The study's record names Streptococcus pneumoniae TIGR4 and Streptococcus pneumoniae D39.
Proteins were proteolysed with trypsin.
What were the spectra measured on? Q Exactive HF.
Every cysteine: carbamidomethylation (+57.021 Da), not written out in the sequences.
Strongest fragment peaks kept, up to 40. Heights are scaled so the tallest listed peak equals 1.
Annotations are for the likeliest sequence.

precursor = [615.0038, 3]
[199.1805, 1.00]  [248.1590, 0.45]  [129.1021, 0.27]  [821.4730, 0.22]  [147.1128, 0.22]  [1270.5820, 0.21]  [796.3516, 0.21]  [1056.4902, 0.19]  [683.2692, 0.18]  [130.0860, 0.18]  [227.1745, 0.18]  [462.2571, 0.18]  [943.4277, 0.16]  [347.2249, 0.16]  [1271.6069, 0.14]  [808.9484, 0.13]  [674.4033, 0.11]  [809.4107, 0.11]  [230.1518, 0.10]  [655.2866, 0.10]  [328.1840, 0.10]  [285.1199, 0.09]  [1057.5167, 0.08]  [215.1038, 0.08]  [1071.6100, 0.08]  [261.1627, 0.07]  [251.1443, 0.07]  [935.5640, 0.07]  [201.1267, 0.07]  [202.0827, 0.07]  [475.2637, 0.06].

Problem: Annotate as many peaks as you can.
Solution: 129.1021 (y1-H2O), 130.0860 (y1-NH3), 147.1128 (y1), 199.1805 (a2), 202.0827 (int SGG), 227.1745 (b2), 230.1518 (y2-H2O), 248.1590 (y2), 328.1840 (int LVD), 347.2249 (y3), 462.2571 (y4), 674.4033 (y6), 821.4730 (y7), 1071.6100 (y9)

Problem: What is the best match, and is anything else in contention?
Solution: IISGGTENHLFLVDVTK
How sure: very high, 99%